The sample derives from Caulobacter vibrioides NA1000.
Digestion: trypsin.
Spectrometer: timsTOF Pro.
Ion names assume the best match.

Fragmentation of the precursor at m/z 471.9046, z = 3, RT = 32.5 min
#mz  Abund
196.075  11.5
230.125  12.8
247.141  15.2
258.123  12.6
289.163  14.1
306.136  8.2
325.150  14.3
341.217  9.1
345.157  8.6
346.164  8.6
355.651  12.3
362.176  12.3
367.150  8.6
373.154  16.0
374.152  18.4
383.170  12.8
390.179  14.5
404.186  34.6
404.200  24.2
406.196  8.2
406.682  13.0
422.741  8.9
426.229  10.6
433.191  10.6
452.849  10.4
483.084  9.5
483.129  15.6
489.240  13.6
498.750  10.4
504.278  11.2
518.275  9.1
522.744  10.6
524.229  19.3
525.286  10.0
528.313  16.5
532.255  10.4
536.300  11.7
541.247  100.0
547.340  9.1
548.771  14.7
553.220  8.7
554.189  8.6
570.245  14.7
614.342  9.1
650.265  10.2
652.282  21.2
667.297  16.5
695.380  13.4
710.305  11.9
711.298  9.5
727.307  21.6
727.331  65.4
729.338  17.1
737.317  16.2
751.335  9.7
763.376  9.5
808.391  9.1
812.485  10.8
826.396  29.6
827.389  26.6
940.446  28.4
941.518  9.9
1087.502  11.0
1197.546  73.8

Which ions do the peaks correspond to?
289.163 (y2), 355.651 (y5-NH3^2+), 390.179 (internal-QFN), 404.186 (y3), 524.229 (y4-NH3), 541.247 (y4), 710.305 (y5-NH3), 727.331 (y5), 808.391 (y6-H2O), 826.396 (y6), 940.446 (y7), 1087.502 (y8), 1197.546 (y9-H2O)

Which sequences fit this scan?
VVQFNVWHDNR - 0.99

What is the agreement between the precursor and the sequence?
The calculated m/z comes out at 471.9056, for an error of -2.1 ppm.

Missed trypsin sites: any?
No missed sites.

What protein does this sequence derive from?
Endonuclease/exonuclease/phosphatase family protein (CCNA_01656, A0A0H3C8H1), residues 109 to 119.